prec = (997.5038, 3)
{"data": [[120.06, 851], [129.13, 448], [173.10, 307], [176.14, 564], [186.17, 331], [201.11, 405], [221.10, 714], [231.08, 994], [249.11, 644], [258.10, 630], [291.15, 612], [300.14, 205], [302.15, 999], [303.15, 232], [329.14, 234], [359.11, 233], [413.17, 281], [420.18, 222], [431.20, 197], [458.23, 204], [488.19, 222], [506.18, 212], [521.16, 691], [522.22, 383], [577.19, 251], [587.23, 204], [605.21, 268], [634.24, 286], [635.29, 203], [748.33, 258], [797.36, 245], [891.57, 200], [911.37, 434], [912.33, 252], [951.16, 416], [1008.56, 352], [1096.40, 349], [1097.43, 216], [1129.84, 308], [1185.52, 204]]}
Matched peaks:
mz,ion
120.06,imm F
221.10,a2
231.08,b2-H2O
249.11,b2
291.15,y3
420.18,y4
431.20,b4-H2O
488.19,b5-H2O
506.18,b5
521.16,y5
577.19,a6
587.23,b6-H2O
605.21,b6
634.24,y6
748.33,y13++
797.36,y7
891.57,b16++
911.37,y8
912.33,y8 isotope
951.16,y16++
1008.56,y17++
1096.40,y9
1129.84,y19++
Candidate: FTAEGVQEIDYKDIATLK[+57.0215]NYITESGK, probability 80%; alternatively FTAEGVQEIDYK[+57.0215]DIATLKNYITESGK, probability 5%
Positional isomers that this scan does not fully resolve.

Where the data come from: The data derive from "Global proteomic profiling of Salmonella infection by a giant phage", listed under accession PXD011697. Organism(s): Salmonella phage SPN3US. Sample conditions: material: cells; medium: M9CA medium with glucose. The protease used was trypsin. Instrument of acquisition: Orbitrap Fusion Lumos. MS2 resolution: low (0.5 m/z tolerance).